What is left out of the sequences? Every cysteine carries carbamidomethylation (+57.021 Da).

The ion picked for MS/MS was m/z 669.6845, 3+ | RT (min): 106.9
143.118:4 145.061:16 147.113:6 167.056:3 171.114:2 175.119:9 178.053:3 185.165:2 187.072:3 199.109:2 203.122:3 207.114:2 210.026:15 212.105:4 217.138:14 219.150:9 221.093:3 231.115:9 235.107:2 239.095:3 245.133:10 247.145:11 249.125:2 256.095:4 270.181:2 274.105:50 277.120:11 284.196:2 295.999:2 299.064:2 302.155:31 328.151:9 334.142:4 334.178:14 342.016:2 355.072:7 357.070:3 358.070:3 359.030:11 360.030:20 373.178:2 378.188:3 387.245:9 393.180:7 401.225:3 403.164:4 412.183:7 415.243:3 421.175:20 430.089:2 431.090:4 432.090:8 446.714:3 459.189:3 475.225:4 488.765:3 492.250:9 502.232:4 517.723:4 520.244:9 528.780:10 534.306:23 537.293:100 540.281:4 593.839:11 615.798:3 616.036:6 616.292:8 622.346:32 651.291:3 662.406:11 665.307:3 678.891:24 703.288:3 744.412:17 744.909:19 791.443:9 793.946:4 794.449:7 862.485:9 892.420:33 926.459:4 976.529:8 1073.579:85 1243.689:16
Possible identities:
1. SGEFVMIGLPNAEKPVYR	99%
Modified residues: none | Chemical formula: C91H143N23O26S | Error: +1.1 ppm | Intensity explained: 74% | Cleavages seen: 14 of 17 | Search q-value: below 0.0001
Fragment annotation: 175.119 -> y1 +R, 534.306 -> y4 +PVY, 662.406 -> y5 +K, 791.443 -> y6 +E, 862.485 -> y7 +A, 976.529 -> y8 +N, 488.765 -> y8^2+, 1073.579 -> y9 +P, 537.293 -> y9^2+, 593.839 -> y10^2+ +L, 1243.689 -> y11 +G, 622.346 -> y11^2+, 678.891 -> y12^2+ +I, 744.412 -> y13^2+ +M, 793.946 -> y14^2+ +V, 145.061 -> b2 +SG, 274.105 -> b3 +E, 421.175 -> b4 +F, 520.244 -> b5 +V, 651.291 -> b6 +M, 528.780 -> y9-NH3^2+, 256.095 -> b3-H2O, 403.164 -> b4-H2O, 502.232 -> b5-H2O, 393.180 -> a4, 492.250 -> a5, 143.118 -> internal-IG-CO, 171.114 -> internal-IG, 187.072 -> internal-GE, 212.105 -> internal-PN, 217.138 -> internal-MI-CO, 219.150 -> internal-FV-CO, 245.133 -> internal-MI, 247.145 -> internal-FV, 249.125 -> internal-EF-CO, 277.120 -> internal-EF, 284.196 -> internal-IGL, 302.155 -> internal-MIG, 334.142 -> internal-GEF, 378.188 -> internal-FVM, 401.225 -> internal-VMIG, 412.183 -> internal-PNAE, 415.243 -> internal-MIGL, 540.281 -> internal-PNAEK, 744.909 -> y13^2+ 13C, 794.449 -> y14^2+ 13C

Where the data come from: Proteolysis was carried out with trypsin. Acquisition instrument: Q Exactive.